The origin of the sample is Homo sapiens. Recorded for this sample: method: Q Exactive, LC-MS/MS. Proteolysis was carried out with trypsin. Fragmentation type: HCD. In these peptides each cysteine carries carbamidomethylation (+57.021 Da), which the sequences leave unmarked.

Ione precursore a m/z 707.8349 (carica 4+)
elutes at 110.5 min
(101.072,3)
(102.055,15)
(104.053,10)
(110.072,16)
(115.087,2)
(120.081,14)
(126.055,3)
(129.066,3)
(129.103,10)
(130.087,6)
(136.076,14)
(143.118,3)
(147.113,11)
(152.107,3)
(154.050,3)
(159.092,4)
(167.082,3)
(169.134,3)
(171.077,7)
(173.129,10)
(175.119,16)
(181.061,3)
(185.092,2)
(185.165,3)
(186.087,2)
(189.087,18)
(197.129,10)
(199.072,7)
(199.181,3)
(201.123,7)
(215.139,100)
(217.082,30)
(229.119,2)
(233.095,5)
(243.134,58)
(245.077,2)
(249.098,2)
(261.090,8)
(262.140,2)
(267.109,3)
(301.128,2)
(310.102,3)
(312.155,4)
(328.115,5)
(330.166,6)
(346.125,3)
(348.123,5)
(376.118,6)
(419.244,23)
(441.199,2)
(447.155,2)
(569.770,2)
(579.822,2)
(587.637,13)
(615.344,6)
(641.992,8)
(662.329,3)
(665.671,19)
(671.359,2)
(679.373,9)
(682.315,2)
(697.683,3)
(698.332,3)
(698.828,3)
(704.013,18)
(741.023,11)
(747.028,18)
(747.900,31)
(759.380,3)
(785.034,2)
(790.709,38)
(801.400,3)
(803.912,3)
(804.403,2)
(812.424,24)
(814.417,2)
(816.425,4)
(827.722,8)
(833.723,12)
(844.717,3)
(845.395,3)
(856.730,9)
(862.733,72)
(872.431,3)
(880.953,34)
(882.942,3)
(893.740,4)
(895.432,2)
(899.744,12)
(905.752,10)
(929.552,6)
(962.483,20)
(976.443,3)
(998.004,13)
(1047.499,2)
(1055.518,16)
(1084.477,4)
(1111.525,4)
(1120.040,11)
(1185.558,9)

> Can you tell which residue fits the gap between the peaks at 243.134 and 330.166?
The two peaks differ by 87.032; this matches serine (S), residue mass 87.032.

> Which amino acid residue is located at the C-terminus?
Arginine, R.

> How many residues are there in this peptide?
The peptide is 23 residues long.

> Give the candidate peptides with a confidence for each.
LESEMEDAYHEHQANLLRQDLMR
Posterior probability: 99%
Runners-up: none

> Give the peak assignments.
mz,ion
101.072,immonium Q
102.055,immonium E
104.053,immonium M
110.072,immonium H
136.076,immonium Y
175.119,y1
186.087,internal AN
189.087,internal ES-CO
199.072,internal ES-H2O
201.123,internal DL-CO
215.139,a2
217.082,internal ES
229.119,internal DL
233.095,internal EM-CO
243.134,b2
245.077,internal ED
249.098,internal HE-H2O
261.090,internal EM
267.109,internal HE
301.128,internal YH
312.155,b3-H2O
328.115,internal ESE-H2O
330.166,b3
346.125,internal ESE
348.123,internal SEM
376.118,internal MED
419.244,y3
441.199,b4-H2O
447.155,internal MEDA
579.822,y9 2+
587.637,y14 3+
615.344,y10 2+
641.992,y15 3+
662.329,y5
665.671,y16 3+
679.373,y11 2+
704.013,y17 3+
747.028,y18 3+
747.900,y12 2+
790.709,y19 3+
801.400,y6-NH3
803.912,y13-NH3 2+
812.424,y13 2+
833.723,y20 3+
862.733,y21 3+
880.953,y14 2+
905.752,y22 3+
962.483,y15 2+
998.004,y16 2+
1055.518,y17 2+
1111.525,y18-NH3 2+
1120.040,y18 2+
1185.558,y19 2+

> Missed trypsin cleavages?
Cleavage was missed after R18, for a total of 1.

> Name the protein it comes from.
Splicing factor, proline- and glutamine-rich (SFPQ, P23246), residues 519 to 541.

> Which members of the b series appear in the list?
b2 and b3.

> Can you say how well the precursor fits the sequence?
m/z calculated: 707.8327. Resulting error: +3.1 ppm.